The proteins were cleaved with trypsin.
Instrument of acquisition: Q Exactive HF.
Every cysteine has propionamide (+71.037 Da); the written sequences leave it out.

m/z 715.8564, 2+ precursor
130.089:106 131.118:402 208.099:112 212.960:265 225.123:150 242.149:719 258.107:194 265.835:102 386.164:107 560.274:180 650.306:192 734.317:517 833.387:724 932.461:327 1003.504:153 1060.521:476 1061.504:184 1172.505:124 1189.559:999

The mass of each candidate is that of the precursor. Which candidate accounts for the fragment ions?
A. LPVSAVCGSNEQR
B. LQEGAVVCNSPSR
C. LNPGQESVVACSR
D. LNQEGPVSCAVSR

B, which is LQEGAVVCNSPSR.

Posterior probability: 99%
Matched peaks: 560.274 = y5, 734.317 = y6, 833.387 = y7, 932.461 = y8, 1003.504 = y9, 1060.521 = y10, 1189.559 = y11, 242.149 = b2, 650.306 = y12-H2O²⁺, 225.123 = b2-NH3, 258.107 = internal-QE, 386.164 = internal-QEGA